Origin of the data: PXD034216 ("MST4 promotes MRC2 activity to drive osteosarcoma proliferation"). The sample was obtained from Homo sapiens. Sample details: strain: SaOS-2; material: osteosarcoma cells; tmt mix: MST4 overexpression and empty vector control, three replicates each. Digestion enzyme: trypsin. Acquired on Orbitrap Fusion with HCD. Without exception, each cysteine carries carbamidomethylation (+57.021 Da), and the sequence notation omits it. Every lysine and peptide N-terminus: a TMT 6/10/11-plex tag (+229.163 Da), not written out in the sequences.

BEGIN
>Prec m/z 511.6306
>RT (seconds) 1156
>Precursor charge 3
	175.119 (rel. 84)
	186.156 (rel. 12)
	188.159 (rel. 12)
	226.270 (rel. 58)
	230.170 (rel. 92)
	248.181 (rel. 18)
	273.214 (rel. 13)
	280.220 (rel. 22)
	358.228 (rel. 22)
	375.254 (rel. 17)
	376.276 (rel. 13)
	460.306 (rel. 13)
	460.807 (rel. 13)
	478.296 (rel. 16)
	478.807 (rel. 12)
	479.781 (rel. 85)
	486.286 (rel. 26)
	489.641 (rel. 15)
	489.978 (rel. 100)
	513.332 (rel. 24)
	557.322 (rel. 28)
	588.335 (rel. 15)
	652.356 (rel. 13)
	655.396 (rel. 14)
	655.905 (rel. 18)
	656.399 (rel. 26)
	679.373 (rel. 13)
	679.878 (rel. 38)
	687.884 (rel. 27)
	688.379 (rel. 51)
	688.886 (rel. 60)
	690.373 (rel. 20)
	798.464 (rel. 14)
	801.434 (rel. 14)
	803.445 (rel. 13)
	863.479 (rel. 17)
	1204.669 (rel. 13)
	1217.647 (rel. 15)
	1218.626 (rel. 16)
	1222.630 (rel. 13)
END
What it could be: {"QQAISEKDR": 0.95}
PTMs: only the fixed ones; Calculated mass: 1531.8724 Da; Cleavages seen: 5 of 8; Observed mass: 1531.870 Da
Labelled peaks: [(175.12, "y(1)"), (230.17, "cleaved tag"), (358.23, "b(1)"), (479.78, "y(6)-H2O(2+)"), (486.29, "b(2)"), (557.32, "b(3)"), (588.34, "y(8)(2+)"), (679.88, "b(8)(2+)"), (863.48, "y(5)")]